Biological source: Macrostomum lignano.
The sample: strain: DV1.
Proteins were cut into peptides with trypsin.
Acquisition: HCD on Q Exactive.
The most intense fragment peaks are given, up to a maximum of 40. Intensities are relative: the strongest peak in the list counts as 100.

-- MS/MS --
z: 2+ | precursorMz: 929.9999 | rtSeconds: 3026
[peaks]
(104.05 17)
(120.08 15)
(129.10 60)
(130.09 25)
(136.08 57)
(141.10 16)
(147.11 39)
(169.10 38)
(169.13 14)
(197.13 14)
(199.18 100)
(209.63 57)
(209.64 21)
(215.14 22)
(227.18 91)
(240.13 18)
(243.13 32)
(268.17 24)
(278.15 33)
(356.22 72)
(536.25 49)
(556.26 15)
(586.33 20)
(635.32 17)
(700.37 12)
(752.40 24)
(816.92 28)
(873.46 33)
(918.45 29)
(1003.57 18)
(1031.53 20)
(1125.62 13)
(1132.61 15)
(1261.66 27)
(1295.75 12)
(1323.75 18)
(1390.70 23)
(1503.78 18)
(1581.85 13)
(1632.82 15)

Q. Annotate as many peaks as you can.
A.
  147.11 y1 +K
  278.15 y2 +M
  536.25 y5 +GSN
  635.32 y6 +V
  1003.57 y9 +LRV
  1132.61 y10 +E
  1261.66 y11 +E
  1390.70 y12 +E
  1503.78 y13 +L
  752.40 y13++
  1632.82 y14 +E
  816.92 y14++
  873.46 y15++ +L
  227.18 b2 +IL
  356.22 b3 +E
  1125.62 b9
  1323.75 b11 +VV
  1581.85 b14 +GSN
  129.10 y1-H2O
  130.09 y1-NH3
  199.18 a2
  1295.75 a11
  215.14 internal LE-CO
  243.13 internal LE
  104.05 imm M

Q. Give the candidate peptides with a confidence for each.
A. {"ILELEEELRVVGSNMK": "99%"}

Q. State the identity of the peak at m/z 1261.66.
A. m/z 1261.66: y11, the last 11 residues (EELRVVGSNMK), charge 1+.

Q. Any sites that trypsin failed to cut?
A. The missed-cleavage count is 1, with no cut after R9.